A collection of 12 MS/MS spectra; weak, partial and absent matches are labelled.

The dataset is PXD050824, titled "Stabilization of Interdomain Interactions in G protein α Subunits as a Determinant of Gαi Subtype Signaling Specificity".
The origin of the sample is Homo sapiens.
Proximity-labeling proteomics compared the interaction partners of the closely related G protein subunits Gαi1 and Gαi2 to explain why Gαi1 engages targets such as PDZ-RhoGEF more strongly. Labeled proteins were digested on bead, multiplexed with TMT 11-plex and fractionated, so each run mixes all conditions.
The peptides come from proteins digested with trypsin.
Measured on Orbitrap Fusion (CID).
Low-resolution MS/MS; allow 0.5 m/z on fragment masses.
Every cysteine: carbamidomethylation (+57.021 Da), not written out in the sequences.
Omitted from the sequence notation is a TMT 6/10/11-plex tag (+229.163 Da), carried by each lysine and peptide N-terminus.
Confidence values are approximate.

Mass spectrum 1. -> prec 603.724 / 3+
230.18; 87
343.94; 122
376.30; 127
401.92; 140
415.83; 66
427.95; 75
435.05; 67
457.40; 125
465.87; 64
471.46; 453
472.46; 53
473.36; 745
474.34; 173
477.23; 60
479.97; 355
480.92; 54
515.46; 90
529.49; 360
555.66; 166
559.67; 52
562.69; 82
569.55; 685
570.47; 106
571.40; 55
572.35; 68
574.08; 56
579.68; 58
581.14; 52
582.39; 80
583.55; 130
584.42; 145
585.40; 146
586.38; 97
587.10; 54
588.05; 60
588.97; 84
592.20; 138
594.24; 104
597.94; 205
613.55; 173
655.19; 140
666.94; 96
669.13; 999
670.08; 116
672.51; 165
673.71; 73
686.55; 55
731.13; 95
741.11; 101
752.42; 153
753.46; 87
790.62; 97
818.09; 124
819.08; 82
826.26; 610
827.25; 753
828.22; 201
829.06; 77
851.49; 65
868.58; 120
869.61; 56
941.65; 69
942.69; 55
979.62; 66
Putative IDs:
* VKPASPVAQPK (confidence 99%)
PTMs: only the fixed ones | Bond coverage: 7 of 10 | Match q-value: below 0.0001 | Measured neutral mass: 1808.150 Da
Interpreted peaks:
  376.30 y1 +K
  473.36 y2 +P
  672.51 y4 +AQ
  868.58 y6 +PV
  435.05 y6^2+
  562.69 y9^2+ +PAS
  741.11 y10^2+ +K
  686.55 b2 +VK
  343.94 b2^2+
  427.95 b4^2+ +PA
  941.65 b5 +S
  471.46 b5^2+
  569.55 b7^2+ +PV
  669.13 b9^2+ +AQ
  584.42 y3-NH3
  597.94 precursor-H2O^3+
  474.34 y2 13C
  673.71 y4 13C
  869.61 y6 13C

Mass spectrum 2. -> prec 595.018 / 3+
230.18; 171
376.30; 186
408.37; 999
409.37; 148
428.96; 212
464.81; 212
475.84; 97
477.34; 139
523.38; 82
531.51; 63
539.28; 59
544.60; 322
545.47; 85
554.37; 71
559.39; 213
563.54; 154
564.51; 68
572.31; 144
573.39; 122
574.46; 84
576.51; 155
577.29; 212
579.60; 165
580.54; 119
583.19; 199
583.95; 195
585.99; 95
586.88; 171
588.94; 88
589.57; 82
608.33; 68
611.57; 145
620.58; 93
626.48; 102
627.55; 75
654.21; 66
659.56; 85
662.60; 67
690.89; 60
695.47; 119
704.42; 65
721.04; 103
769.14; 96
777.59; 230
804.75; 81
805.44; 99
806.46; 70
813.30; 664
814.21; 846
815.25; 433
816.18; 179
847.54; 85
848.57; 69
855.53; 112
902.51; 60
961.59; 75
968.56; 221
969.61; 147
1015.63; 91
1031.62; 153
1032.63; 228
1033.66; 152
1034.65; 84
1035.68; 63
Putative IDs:
* LKDICSMTK (confidence 99%)
PTMs: only the fixed ones | Bond coverage: 7 of 8 | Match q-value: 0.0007 | Measured neutral mass: 1782.032 Da
Interpreted peaks:
  376.30 y1 +K
  477.34 y2 +T
  608.33 y3 +M
  695.47 y4 +S
  855.53 y5 +C
  968.56 y6 +I
  721.04 y8^2+ +KD
  408.37 b3^2+ +LKD
  464.81 b4^2+ +I
  544.60 b5^2+ +C
  654.21 b7^2+ +SM
  704.42 b8^2+ +T
  579.60 b6-H2O^2+
  969.61 y6 13C

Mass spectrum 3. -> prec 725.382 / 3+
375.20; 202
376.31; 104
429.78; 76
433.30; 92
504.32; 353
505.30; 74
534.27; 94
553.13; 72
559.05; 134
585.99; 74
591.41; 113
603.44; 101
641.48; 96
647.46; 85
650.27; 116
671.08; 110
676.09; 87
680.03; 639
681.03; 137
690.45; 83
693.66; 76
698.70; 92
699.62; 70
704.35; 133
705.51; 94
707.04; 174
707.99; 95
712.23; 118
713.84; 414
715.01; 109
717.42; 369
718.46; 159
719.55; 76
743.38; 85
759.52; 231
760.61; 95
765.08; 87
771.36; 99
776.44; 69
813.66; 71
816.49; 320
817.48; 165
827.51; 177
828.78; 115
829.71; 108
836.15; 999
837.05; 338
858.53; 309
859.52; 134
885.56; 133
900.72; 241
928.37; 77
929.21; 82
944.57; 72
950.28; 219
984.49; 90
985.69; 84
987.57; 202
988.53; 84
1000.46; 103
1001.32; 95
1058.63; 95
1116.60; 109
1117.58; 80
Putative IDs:
* VLEGMVEENQVNVEVTR (confidence 99%)
PTMs: only the fixed ones | Bond coverage: 12 of 16 | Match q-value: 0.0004 | Measured neutral mass: 2173.124 Da
Interpreted peaks:
  375.20 y3 +VTR
  504.32 y4 +E
  603.44 y5 +V
  717.42 y6 +N
  816.49 y7 +V
  944.57 y8 +Q
  1058.63 y9 +N
  759.52 b5
  858.53 b6 +V
  429.78 b6^2+
  987.57 b7 +E
  1116.60 b8 +E
  559.05 b8^2+
  680.03 b10^2+ +NQ
  836.15 b13^2+ +VNV
  900.72 b14^2+ +E
  950.28 b15^2+ +V
  1000.46 b16^2+ +T
  505.30 y4 13C
  718.46 y6 13C
  760.61 b5 13C
  817.48 y7 13C
  859.52 b6 13C
  988.53 b7 13C
  1117.58 b8 13C

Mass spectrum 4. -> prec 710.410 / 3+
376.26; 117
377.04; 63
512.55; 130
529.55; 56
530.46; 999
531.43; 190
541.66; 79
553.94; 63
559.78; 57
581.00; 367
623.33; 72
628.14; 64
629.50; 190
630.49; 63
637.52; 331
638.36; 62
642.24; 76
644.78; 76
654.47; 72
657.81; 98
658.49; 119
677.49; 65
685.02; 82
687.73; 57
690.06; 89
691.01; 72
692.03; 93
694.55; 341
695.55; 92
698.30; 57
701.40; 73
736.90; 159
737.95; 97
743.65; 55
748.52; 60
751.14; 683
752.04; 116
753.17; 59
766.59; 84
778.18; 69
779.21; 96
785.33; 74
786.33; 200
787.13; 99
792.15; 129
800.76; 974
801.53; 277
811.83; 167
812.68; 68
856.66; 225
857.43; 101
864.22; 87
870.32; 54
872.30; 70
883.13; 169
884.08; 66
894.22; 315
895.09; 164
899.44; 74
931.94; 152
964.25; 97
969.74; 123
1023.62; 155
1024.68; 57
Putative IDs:
* IPSMPMHHINLVPGK (confidence 99%)
PTMs: only the fixed ones | Bond coverage: 9 of 14 | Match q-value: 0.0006 | Measured neutral mass: 2128.208 Da
Interpreted peaks:
  376.26 y1 +K
  530.46 y3 +PG
  629.50 y4 +V
  856.66 y6 +NL
  969.74 y7 +I
  553.94 y8^2+ +H
  894.22 y14^2+
  658.49 b4
  1023.62 b7 +PMH
  512.55 b7^2+
  581.00 b8^2+ +H
  637.52 b9^2+ +I
  694.55 b10^2+ +N
  751.14 b11^2+ +L
  800.76 b12^2+ +V
  531.43 y3 13C
  1024.68 b7 13C

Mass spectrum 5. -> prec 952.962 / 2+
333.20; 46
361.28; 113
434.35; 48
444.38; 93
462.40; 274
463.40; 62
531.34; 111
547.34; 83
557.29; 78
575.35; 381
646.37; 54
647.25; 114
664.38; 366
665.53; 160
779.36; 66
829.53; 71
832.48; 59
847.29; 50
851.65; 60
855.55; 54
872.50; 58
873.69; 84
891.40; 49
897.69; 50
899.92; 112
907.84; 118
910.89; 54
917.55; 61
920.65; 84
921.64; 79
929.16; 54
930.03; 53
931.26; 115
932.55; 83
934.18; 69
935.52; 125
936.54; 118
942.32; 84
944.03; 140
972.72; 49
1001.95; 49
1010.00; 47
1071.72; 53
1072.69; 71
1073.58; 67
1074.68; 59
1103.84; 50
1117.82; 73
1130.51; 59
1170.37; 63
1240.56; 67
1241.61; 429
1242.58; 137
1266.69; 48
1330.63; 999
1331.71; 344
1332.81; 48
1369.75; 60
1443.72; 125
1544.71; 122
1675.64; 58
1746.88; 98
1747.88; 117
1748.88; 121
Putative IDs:
* MTLPCMYDQCK (confidence 99%)
PTMs: only the fixed ones | Bond coverage: 8 of 10 | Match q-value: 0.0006 | Measured neutral mass: 1903.909 Da
Interpreted peaks:
  664.38 y3 +QCK
  779.36 y4 +D
  942.32 y5 +Y
  1330.63 y8 +PCM
  1443.72 y9 +L
  1544.71 y10 +T
  361.28 b1 +M
  462.40 b2 +T
  575.35 b3 +L
  832.48 b5 +PC
  1241.61 b8 +MYD
  1369.75 b9 +Q
  646.37 y3-H2O
  444.38 b2-H2O
  557.29 b3-H2O
  333.20 a1
  434.35 a2
  547.34 a3
  935.52 a6
  944.03 precursor-H2O^2+
  463.40 b2 13C
  665.53 y3 13C
  1242.58 b8 13C
  1331.71 y8 13C

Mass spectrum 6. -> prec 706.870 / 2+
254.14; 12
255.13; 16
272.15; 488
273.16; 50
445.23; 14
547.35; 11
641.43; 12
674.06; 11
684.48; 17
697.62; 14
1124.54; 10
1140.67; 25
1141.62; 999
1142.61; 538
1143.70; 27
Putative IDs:
* TNPVSSGPGDPR (confidence 90%)
PTMs: only the fixed ones | Bond coverage: 3 of 11 | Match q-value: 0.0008 | Measured neutral mass: 1411.725 Da
Interpreted peaks:
  272.15 y2 +PR
  445.23 b2 +TN
  641.43 b4 +PV
  1141.62 b10
  254.14 y2-H2O
  1124.54 b10-NH3
  1142.61 b10 13C

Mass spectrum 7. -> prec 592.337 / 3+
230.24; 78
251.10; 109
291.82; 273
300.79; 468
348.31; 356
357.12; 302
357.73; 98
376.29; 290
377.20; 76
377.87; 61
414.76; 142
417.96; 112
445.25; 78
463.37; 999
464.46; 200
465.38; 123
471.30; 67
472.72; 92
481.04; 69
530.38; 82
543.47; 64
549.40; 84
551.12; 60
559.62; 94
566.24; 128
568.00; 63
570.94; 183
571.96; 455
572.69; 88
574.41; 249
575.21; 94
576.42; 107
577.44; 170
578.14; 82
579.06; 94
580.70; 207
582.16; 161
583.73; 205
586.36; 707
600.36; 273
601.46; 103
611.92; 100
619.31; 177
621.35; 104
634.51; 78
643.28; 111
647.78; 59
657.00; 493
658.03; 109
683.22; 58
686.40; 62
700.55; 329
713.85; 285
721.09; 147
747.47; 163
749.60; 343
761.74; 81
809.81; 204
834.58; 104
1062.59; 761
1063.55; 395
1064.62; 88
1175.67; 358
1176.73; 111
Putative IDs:
* TESSLSLDIHSK (confidence 99%)
PTMs: only the fixed ones | Bond coverage: 8 of 11 | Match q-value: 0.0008 | Measured neutral mass: 1773.989 Da
Interpreted peaks:
  376.29 y1 +K
  463.37 y2 +S
  600.36 y3 +H
  300.79 y3^2+
  414.76 y5^2+ +DI
  471.30 y6^2+ +L
  634.51 b4
  747.47 b5 +L
  834.58 b6 +S
  417.96 b6^2+
  1062.59 b8 +LD
  1175.67 b9 +I
  657.00 b10^2+ +H
  700.55 b11^2+ +S
  445.25 y2-H2O
  647.78 b10-H2O^2+
  586.36 precursor-H2O^3+
  377.20 y1 13C
  464.46 y2 13C
  601.46 y3 13C
  1063.55 b8 13C
  1176.73 b9 13C

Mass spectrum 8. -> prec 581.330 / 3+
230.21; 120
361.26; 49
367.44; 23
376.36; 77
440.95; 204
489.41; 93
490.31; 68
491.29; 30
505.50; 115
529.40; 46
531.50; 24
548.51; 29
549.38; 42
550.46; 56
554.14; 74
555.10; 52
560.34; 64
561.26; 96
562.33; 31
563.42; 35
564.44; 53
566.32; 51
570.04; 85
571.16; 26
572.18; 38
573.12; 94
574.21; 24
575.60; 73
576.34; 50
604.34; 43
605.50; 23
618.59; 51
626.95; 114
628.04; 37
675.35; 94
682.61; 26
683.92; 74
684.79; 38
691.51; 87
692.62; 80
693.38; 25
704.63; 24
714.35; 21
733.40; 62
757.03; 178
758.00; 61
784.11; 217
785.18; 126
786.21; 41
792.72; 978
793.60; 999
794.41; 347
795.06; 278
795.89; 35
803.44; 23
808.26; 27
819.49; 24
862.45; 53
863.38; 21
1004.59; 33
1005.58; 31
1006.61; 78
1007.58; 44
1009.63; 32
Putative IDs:
* MENEEFKK (confidence 99%)
PTMs: only the fixed ones | Bond coverage: 5 of 7 | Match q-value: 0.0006 | Measured neutral mass: 1740.968 Da
Interpreted peaks:
  376.36 y1 +K
  440.95 y3^2+ +FK
  570.04 y5^2+ +EE
  626.95 y6^2+ +N
  691.51 y7^2+ +E
  361.26 b1 +M
  604.34 b3 +EN
  862.45 b5 +EE
  683.92 b7^2+ +FK
  576.34 a3
  505.50 y4^2+ or b6^2+
  561.26 y5-H2O^2+ or y5-NH3^2+
  675.35 b7-NH3^2+ or b7-H2O^2+
  863.38 b5 13C

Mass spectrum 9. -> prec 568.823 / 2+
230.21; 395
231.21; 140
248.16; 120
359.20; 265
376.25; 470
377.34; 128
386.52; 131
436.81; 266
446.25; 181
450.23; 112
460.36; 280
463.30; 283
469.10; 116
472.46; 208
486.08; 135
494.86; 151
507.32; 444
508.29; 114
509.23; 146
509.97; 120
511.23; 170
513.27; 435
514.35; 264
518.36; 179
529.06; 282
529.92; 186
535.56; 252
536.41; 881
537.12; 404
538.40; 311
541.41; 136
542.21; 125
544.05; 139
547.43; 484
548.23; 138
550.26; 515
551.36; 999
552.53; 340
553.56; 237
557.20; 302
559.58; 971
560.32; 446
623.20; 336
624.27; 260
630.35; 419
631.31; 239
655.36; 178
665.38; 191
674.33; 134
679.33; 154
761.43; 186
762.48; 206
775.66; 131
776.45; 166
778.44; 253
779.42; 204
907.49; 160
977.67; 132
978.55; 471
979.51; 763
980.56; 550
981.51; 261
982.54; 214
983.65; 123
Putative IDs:
* EIQAHGPR (confidence 55%)
Measured neutral mass: 1135.631 Da
Interpreted peaks:
  537.12 y5
  665.38 y6 +Q
  778.44 y7 +I
  359.20 b1 +E
  472.46 b2 +I
  761.43 y7-NH3
  559.58 precursor-H2O^2+

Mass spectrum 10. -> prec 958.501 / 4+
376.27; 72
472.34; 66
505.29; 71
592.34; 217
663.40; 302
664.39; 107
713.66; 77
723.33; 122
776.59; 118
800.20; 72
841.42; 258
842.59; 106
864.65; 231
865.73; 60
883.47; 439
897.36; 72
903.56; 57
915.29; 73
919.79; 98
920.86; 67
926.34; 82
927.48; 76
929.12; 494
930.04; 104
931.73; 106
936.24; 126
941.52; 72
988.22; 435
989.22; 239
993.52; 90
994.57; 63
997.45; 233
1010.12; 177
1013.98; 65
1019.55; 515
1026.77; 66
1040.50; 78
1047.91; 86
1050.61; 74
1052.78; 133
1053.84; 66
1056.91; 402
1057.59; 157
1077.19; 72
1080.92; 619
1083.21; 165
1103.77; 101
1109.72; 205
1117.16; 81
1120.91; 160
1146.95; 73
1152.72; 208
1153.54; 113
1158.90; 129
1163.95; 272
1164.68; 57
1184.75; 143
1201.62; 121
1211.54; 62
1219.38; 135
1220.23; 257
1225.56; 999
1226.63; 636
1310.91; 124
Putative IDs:
* IEIQEVNEGKEEPGRPAGEVSMGCLASEK (confidence 99%)
PTMs: only the fixed ones | Bond coverage: 19 of 28 | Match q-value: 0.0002 | Measured neutral mass: 3829.975 Da
Interpreted peaks:
  376.27 y1 +K
  505.29 y2 +E
  592.34 y3 +S
  663.40 y4 +A
  776.59 y5 +L
  993.52 y7 +GC
  1211.54 y9 +SM
  988.22 y17^2+
  1052.78 y18^2+ +E
  1117.16 y19^2+ +E
  883.47 y21^3+ +GK
  926.34 y22^3+ +E
  1040.50 y25^3+ +EVN
  1083.21 y26^3+ +Q
  1120.91 y27^3+ +I
  1163.95 y28^3+ +E
  472.34 b2 +IE
  713.66 b4 +IQ
  941.52 b6 +EV
  1184.75 b8 +NE
  800.20 b10^2+ +GK
  864.65 b11^2+ +E
  929.12 b12^2+ +E
  723.33 b15^3+ +PGR
  841.42 b19^3+
  1019.55 b24^3+
  1056.91 b25^3+ +L
  1080.92 b26^3+ +A
  1109.72 b27^3+ +S
  1152.72 b28^3+ +E
  1310.91 b20^2+ or y10
  664.39 y4 13C
  994.57 y7 13C

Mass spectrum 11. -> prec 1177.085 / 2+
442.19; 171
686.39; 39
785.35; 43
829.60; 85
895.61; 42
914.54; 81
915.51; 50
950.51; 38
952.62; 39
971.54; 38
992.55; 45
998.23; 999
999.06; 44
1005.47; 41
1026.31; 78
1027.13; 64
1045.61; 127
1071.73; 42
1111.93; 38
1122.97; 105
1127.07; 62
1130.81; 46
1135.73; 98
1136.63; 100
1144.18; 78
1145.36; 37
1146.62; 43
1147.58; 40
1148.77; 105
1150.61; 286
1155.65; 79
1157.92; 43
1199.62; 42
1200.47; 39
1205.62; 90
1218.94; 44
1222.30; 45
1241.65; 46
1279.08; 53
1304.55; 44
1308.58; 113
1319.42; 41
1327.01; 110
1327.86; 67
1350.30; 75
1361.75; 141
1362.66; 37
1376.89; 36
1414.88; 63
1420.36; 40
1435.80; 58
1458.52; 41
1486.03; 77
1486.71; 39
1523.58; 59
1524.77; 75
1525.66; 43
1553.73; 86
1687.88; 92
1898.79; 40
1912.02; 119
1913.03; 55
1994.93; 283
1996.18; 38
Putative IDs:
* EPPLYYGVCPVYEDVPAR (confidence 99%)
PTMs: only the fixed ones | Bond coverage: 8 of 17 | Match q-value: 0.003 | Measured neutral mass: 2352.155 Da
Interpreted peaks:
  442.19 y4
  686.39 y6 +ED
  1045.61 y9 +PVY
  1205.62 y10 +C
  1361.75 y12 +GV
  1524.77 y13 +Y
  1687.88 y14 +Y
  1994.93 y17 +PPL
  998.23 y17^2+
  829.60 b5
  992.55 b6 +Y
  1148.77 b8 +GV
  1308.58 b9 +C
  1912.02 b14
  1130.81 b8-H2O
  1362.66 y12 13C
  1525.66 y13 13C
  1913.03 b14 13C

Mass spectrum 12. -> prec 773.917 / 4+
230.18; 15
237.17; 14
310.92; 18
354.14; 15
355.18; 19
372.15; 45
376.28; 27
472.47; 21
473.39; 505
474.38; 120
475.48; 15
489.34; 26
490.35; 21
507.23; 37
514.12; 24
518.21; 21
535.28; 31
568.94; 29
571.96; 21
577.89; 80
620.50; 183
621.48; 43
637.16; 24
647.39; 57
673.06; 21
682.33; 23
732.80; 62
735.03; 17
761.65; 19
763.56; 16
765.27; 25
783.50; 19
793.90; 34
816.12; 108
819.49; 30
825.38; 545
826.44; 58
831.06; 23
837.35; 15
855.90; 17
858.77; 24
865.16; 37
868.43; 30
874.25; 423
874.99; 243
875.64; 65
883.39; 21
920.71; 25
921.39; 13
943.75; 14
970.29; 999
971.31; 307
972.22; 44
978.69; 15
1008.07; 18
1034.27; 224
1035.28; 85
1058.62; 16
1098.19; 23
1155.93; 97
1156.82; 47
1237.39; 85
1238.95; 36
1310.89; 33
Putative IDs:
* AIANLYGPLMALNHMVQQDYFPK (confidence 99%)
PTMs: only the fixed ones | Bond coverage: 10 of 22 | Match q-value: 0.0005 | Measured neutral mass: 3091.639 Da
Interpreted peaks:
  376.28 y1 +K
  473.39 y2 +P
  620.50 y3 +F
  874.99 y12^2+
  875.64 b6
  673.06 b11^2+
  920.71 b15^2+
  970.29 b16^2+ +V
  1034.27 b17^2+ +Q
  1098.19 b18^2+ +Q
  1155.93 b19^2+ +D
  1237.39 b20^2+ +Y
  1310.89 b21^2+ +F
  474.38 y2 13C
  621.48 y3 13C